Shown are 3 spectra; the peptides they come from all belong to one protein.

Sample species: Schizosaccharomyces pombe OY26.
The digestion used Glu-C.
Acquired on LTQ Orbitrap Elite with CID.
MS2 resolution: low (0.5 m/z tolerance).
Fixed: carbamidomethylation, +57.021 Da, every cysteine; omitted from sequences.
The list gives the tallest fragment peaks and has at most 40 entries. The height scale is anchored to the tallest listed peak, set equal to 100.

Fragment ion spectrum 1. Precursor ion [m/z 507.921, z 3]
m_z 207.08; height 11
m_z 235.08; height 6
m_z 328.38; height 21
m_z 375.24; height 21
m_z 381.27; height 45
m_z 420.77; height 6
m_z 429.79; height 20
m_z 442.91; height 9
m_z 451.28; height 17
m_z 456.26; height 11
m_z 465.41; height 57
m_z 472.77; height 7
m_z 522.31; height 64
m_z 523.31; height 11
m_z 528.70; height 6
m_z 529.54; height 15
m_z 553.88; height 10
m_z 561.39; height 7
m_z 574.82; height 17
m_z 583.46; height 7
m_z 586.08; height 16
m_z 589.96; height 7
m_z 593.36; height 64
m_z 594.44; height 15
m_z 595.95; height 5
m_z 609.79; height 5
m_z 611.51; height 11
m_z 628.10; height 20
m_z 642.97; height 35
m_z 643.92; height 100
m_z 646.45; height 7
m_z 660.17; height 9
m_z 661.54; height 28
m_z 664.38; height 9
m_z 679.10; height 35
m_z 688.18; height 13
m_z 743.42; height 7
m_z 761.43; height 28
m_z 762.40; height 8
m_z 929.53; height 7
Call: SLMRASDPAAFARE
ID confidence: very high
Could also be: none
Annotation: y3 = 375.24, y7²⁺ or b7²⁺ = 381.27, b8-H2O²⁺ = 420.77, b8²⁺ or y8-H2O²⁺ = 429.79, b9-H2O²⁺ = 456.26, b9²⁺ = 465.41, y4 = 522.31, y4 M+1 = 523.31, y5 = 593.36, y5 M+1 = 594.44, y11²⁺ = 595.95, b12²⁺ = 609.79, y12²⁺ = 661.54, y6 = 664.38, b13-H2O²⁺ = 679.10, b13²⁺ = 688.18, y7 or b7 = 761.43, b9 = 929.53

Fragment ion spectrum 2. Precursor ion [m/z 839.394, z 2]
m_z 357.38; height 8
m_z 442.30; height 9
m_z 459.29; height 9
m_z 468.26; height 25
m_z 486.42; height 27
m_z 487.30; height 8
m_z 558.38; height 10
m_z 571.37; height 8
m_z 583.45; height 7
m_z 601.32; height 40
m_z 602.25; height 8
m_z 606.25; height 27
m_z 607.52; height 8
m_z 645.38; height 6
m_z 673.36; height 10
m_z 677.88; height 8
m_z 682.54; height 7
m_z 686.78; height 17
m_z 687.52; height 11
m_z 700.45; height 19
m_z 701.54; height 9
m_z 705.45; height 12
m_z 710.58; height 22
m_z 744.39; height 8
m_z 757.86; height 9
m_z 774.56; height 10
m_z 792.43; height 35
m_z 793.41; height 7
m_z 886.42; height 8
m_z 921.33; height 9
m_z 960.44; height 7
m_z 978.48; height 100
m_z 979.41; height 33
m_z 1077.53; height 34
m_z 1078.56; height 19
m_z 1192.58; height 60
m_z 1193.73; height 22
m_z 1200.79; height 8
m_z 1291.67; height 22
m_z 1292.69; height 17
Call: (+42.01)-SEKVDVGESVKGDASE
ID confidence: very high
Could also be: none
Annotation: b4-H2O = 468.26, b4 = 486.42, b4 M+1 = 487.30, b5-H2O = 583.45, b5 = 601.32, b5 M+1 = 602.25, y6 = 606.25, b13-H2O²⁺ = 677.88, b6-H2O = 682.54, b6 = 700.45, b6 M+1 = 701.54, y7 = 705.45, y14²⁺ = 710.58, y8 = 792.43, y8 M+1 = 793.41, b8 = 886.42, y9 = 921.33, y10-H2O = 960.44, y10 = 978.48, y10 M+1 = 979.41, y11 = 1077.53, y11 M+1 = 1078.56, y12 = 1192.58, y12 M+1 = 1193.73, b11 = 1200.79, y13 = 1291.67, y13 M+1 = 1292.69

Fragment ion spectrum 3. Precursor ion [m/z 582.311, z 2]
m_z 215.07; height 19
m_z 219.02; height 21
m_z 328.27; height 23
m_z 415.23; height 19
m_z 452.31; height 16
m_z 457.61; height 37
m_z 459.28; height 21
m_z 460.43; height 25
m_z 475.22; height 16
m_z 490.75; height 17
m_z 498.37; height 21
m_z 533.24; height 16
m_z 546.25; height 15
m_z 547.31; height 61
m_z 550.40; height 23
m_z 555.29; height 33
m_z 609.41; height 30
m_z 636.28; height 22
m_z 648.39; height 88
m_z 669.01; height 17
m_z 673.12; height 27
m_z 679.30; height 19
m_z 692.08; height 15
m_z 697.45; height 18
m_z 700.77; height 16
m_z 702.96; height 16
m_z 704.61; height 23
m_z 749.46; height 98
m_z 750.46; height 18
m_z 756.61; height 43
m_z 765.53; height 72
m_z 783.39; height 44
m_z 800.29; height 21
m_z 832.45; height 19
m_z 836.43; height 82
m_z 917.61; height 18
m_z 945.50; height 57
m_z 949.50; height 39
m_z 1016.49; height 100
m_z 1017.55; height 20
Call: VDLSTTSKLAE
ID confidence: very high
Could also be: none
Annotation: b2 = 215.07, y2 = 219.02, b3 = 328.27, b4 = 415.23, y9²⁺ = 475.22, y10²⁺ = 533.24, y5 = 547.31, y6 = 648.39, y7 = 749.46, y7 M+1 = 750.46, b8 = 832.45, y8 = 836.43, b9 = 945.50, y9 = 949.50, b10 = 1016.49, b10 M+1 = 1017.55

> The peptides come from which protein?
Multifunctional tryptophan biosynthesis protein (trp1, Q92370).

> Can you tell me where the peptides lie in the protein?
SEKVDVGESVKGDASE (2-17), VDLSTTSKLAE (458-468), SLMRASDPAAFARE (504-517).

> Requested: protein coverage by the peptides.
41 out of 759 residues (5%).